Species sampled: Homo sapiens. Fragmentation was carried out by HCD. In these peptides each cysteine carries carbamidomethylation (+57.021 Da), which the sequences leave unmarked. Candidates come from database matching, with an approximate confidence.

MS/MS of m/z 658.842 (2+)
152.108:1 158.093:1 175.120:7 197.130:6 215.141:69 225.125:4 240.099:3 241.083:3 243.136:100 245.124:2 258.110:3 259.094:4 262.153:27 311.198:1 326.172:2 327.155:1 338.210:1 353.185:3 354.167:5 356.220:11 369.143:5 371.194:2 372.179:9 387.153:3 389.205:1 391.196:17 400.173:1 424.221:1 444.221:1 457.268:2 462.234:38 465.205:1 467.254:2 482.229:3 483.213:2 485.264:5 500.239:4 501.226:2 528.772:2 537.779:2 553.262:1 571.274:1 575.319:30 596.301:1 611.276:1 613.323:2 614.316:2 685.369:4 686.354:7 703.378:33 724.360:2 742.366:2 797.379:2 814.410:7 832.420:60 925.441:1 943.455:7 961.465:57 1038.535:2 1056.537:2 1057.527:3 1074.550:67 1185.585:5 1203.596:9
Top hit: LELEEQLAESR (99%)
Modified residues: none | Calculated monoisotopic mass: 1315.6620 Da | Backbone bonds with an ion: 10 of 10 | Organism: Homo sapiens | Neutral mass: 1315.669 Da
Fragment matches:
mz,ion
175.120,y_1
262.153,y_2
391.196,y_3
462.234,y_4
575.319,y_5
703.378,y_6
832.420,y_7
961.465,y_8
1074.550,y_9
537.779,y_9^2
1203.596,y_10
243.136,b_2
356.220,b_3
485.264,b_4
742.366,b_6
158.093,y_1-NH3
245.124,y_2-NH3
444.221,y_4-H2O
685.369,y_6-H2O
686.354,y_6-NH3
814.410,y_7-H2O
943.455,y_8-H2O
1056.537,y_9-H2O
1057.527,y_9-NH3
528.772,y_9-H2O^2
1185.585,y_10-H2O
225.125,b_2-H2O
338.210,b_3-H2O
467.254,b_4-H2O
596.301,b_5-H2O
724.360,b_6-H2O
215.141,a_2
457.268,a_4
240.099,int EQ-H2O
241.083,int EE-H2O
258.110,int EQ
259.094,int EE
353.185,int EQL-H2O
354.167,int ELE-H2O
369.143,int EEQ-H2O
371.194,int EQL
372.179,int ELE
387.153,int EEQ
500.239,int LEEQ
501.226,int ELEE